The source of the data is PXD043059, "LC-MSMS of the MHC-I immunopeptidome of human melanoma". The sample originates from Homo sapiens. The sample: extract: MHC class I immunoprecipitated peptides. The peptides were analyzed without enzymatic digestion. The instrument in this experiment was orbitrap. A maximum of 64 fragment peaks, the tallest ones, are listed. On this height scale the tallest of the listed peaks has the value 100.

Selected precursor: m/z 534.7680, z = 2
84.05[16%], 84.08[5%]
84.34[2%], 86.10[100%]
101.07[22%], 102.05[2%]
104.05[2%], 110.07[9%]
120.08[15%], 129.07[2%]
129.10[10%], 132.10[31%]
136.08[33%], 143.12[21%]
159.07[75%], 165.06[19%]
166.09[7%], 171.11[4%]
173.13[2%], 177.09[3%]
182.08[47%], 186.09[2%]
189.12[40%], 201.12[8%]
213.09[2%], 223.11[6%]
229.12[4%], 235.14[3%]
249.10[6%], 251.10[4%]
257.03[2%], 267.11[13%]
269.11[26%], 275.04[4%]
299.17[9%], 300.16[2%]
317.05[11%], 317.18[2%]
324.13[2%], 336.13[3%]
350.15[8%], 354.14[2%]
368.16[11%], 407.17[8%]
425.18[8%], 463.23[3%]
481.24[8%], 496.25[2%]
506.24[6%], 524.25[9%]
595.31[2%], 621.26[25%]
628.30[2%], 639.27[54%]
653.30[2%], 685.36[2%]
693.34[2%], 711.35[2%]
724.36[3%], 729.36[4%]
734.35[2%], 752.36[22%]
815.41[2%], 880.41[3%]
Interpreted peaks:
E-H2O immonium 84.05
L/I immonium 86.10
Q immonium 101.07
a1 102.05
H immonium 110.07
y1 132.10
y2-H2O 171.11
int(QG) 186.09
y2 189.12
int(DI-CO) 201.12
int(DI) 229.12
b2-H2O 249.10
b2 267.11
y3-H2O 299.17
y3-NH3 300.16
y3 317.18
b3-H2O 336.13
b3 354.14
b4-H2O 407.17
b4 425.18
b5-H2O 506.24
b5 524.25
b6-H2O 621.26
b6 639.27
a7 724.36
b7-H2O 734.35
b7 752.36
b8 880.41
Proposed peptide: EHSAVDIQGL 0.90
Formula: C45H73N13O17 | Precursor error: -3.1 ppm | Bond coverage: 8 of 9 | From protein: T-complex protein 11-like protein 2 (TCP11L2, Q8N4U5) | Taxon: Homo sapiens | Stretches of unproven order: E1-H2